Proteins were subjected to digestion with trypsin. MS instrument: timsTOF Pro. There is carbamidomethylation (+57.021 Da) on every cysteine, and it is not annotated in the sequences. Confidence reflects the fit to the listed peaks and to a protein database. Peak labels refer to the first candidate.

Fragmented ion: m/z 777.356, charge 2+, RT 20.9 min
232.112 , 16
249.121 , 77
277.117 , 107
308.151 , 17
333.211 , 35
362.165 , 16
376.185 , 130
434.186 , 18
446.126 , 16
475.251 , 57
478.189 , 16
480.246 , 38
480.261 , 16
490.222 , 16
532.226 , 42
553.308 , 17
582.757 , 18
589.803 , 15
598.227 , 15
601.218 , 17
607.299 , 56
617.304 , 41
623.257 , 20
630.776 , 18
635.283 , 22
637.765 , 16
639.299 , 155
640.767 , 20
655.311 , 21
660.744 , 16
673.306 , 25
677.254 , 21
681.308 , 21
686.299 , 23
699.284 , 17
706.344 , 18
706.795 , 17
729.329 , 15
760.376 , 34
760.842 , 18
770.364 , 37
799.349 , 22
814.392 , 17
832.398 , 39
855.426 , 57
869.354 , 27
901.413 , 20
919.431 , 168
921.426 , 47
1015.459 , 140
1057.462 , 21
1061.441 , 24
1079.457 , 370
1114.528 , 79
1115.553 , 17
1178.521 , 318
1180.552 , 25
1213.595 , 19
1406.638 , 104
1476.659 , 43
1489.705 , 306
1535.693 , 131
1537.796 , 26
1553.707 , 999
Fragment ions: y3 at 333.211 | y4 at 480.246 | y5 at 617.304 | y7 at 832.398 | y8 at 919.431 | y9 at 1079.457 | y10 at 1178.521 | y11(2+) at 639.299 | y12 at 1406.638 | b2 at 277.117 | b3 at 376.185 | b4 at 475.251 | b5 at 635.283 | y5-CH4SO at 553.308 | y7-H2O at 814.392 | y8-CH4SO at 855.426 | y8-H2O at 901.413 | y9-CH4SO at 1015.459 | y9-H2O at 1061.441 | y10-CH4SO at 1114.528 | y11-CH4SO at 1213.595 | y11-CH4SO(2+) at 607.299 | a2 at 249.121 | precursor at 1553.707
Top hit: FEVVCSSQHM[Oxidation]SVK
ID confidence: almost certain, 99%
Formula: C65H104N18O22S2
Bond coverage: 9 of 12
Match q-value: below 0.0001
Observed mass: 1552.697 Da
Residues whose order the peaks leave open: S7-Q8, S11-K13